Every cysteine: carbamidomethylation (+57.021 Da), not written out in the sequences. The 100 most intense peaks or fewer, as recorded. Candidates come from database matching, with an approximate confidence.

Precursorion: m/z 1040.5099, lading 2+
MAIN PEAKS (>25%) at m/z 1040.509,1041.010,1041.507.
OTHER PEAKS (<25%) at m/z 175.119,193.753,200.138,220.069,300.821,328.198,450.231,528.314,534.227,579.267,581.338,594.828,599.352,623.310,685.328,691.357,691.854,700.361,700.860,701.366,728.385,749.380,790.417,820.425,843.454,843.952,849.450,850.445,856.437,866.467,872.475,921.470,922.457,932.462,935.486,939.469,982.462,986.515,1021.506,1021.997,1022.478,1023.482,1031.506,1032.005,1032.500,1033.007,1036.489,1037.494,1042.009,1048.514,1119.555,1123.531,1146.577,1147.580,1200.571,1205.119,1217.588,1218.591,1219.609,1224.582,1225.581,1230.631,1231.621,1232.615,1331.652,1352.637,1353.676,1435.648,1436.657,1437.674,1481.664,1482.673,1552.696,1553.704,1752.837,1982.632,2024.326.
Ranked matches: {"KAQSLAEQTSDTAGLESSTR": "near certain, 99%"}
Formula: C83H142N26O36 | Monoisotopic mass: 2079.0080 Da | Precursor mass error: -1.3 ppm | Intensity explained: 66% | Bond coverage: 14 of 19 | Protein's organism: Homo sapiens | Neutral mass: 2079.005 Da | Order taken from the database: K1-A2, S4-L5, G14-L15, S17-T19
Fragment annotation: 175.12 [y1], 200.14 [b2], 328.20 [b3], 450.23 [y4], 528.31 [b5], 579.27 [y5], 581.34 [b6-H2O], 599.35 [b6], 728.39 [b7], 749.38 [y7], 820.43 [y8], 856.44 [b8], 921.47 [y9], 1031.51 [p-H2O++], 1032.01 [p-NH3++], 1032.50 [p-NH3++ iso1], 1033.01 [p-NH3++ iso2], 1036.49 [y10], 1037.49 [y10 iso1], 1040.51 [p++], 1041.01 [p++ iso1], 1041.51 [p++ iso2], 1042.01 [p++ iso3], 1123.53 [y11], 1224.58 [y12], 1225.58 [y12 iso1], 1331.65 [b13], 1352.64 [y13], 1481.66 [y14], 1482.67 [y14 iso1], 1552.70 [y15], 1553.70 [y15 iso1], 1752.84 [y17]

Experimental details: Sample species: Homo sapiens. The sample: run type: fraction series; strain: Hep3B; material: cells; health: hepatocellular carcinoma; method: Q Exactive, data-dependent LC-MS/MS; fraction: fraction 21. The method of fragmentation was HCD.